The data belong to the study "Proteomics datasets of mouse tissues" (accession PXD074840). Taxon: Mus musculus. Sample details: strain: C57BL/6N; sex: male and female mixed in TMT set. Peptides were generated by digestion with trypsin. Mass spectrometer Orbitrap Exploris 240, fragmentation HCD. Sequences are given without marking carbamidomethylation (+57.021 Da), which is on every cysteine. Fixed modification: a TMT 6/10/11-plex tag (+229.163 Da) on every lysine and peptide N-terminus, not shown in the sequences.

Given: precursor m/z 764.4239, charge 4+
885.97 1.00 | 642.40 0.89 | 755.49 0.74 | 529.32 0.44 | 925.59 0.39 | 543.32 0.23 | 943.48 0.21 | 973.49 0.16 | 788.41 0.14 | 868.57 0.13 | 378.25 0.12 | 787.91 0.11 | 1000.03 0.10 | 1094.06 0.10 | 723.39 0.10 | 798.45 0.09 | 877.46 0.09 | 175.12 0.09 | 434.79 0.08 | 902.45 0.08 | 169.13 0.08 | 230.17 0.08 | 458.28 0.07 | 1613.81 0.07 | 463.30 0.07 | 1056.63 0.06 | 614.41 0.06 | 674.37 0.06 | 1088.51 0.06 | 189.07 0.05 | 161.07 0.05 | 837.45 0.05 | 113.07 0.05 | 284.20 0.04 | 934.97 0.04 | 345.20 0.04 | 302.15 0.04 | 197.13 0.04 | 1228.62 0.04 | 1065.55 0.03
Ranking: {"DLAILLGMLDPVEKDANNMPVTAR": "99%"}
Formula: C128[13C]8H230N32[15N]2O40S2
Precursor error: +0.2 ppm
Share of listed intensity explained: 93%
Bonds covered: 20 of 23
Species: Mus musculus
Observed mass: 3053.666 Da
Stretches of unproven order: P20-A23
Peak labels:
175.12: y1
543.32: y5
674.37: y6
788.41: y7
902.45: y8
973.49: y9
1088.51: y10
723.39: y11^2
787.91: y12^2
837.45: y13^2
885.97: y14^2
943.48: y15^2
1000.03: y16^2
1065.55: y17^2
1094.06: y18^2
345.20: b1
458.28: b2
529.32: b3
642.40: b4
755.49: b5
868.57: b6
925.59: b7
1056.63: b8
877.46: y14-NH3^2
934.97: y15-NH3^2
614.41: a4
161.07: int. GM-CO
169.13: int. PV-CO
189.07: int. GM
197.13: int. PV
284.20: int. LLG
302.15: int. LGM
798.45: int. PVEKD
230.17: cleaved tag